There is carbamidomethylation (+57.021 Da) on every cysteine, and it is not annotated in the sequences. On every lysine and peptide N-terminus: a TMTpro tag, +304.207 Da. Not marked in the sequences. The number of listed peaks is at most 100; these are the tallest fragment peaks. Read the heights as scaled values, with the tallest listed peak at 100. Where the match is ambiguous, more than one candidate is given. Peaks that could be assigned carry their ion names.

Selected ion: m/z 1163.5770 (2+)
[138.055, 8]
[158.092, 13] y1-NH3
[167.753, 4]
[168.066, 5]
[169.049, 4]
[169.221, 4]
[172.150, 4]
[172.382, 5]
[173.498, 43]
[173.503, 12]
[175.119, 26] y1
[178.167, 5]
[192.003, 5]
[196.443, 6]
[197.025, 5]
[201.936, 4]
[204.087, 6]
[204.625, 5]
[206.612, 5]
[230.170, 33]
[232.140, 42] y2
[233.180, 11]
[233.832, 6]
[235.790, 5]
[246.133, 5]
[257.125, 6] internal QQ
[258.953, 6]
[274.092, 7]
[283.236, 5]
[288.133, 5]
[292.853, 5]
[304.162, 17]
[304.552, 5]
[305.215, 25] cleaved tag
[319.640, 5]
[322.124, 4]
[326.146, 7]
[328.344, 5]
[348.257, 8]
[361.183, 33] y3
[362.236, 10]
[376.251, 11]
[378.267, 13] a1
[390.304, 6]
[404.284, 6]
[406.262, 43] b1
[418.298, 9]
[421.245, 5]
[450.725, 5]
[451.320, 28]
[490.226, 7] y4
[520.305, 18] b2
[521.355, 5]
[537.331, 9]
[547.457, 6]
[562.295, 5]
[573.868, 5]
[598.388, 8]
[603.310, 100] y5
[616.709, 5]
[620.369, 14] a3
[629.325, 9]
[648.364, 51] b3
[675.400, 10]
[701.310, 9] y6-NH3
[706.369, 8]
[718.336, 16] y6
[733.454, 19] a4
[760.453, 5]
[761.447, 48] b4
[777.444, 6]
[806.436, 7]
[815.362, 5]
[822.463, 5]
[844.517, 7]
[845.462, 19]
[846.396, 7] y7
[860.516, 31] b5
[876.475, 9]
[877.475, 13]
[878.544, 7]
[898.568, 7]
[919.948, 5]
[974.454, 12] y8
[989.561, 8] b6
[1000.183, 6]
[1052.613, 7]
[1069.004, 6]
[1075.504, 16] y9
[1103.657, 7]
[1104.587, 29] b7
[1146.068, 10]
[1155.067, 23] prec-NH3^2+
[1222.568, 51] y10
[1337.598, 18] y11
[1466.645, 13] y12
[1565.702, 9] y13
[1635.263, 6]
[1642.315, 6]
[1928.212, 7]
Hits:
1. TNQLVEDFTQQDLEEGR, secure, 99%
Mods: only the fixed ones
Chemical formula: C92[13C]7H157N25[15N]2O37
Precursor error: -0.6 ppm
Intensity explained: 55%
Bonds covered: 16 of 16
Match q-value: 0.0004
Protein: Chondroitin sulfate proteoglycan 4 (Cspg4, Q00657)
Location: 2110-2126
Neutral mass: 2325.139 Da
Stretches of unproven order: none

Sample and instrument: The sample material stems from Rattus norvegicus. The sample: material: whole brain. Protein digestion was performed with trypsin. How were the spectra acquired? On Orbitrap Fusion, using HCD.